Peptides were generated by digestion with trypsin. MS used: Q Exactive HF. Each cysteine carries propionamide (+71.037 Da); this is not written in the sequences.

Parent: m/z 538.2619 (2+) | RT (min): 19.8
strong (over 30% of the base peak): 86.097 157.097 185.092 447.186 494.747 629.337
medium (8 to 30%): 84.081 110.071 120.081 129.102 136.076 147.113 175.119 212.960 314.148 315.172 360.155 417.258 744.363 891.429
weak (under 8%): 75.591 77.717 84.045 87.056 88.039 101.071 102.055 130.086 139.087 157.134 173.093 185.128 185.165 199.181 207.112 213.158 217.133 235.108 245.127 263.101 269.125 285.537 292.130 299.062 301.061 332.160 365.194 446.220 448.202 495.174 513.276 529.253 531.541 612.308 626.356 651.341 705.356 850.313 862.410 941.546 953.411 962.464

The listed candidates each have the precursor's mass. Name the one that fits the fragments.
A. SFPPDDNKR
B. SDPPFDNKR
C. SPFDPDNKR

C fits best.

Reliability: 99%
Matched peaks: 175.119 y1, 417.258 y3, 629.337 y5, 315.172 y5++, 744.363 y6, 891.429 y7, 446.220 y7++, 494.747 y8++, 185.092 b2, 332.160 b3, 447.186 b4, 612.308 y5-NH3, 314.148 b3-H2O, 157.097 a2, 529.253 prec-H2O++, 217.133 int(PF-CO), 235.108 int(FD-CO), 245.127 int(PF), 263.101 int(FD), 360.155 int(PFD), 84.081 immonium K-NH3, 87.056 immonium N, 88.039 immonium D, 120.081 immonium F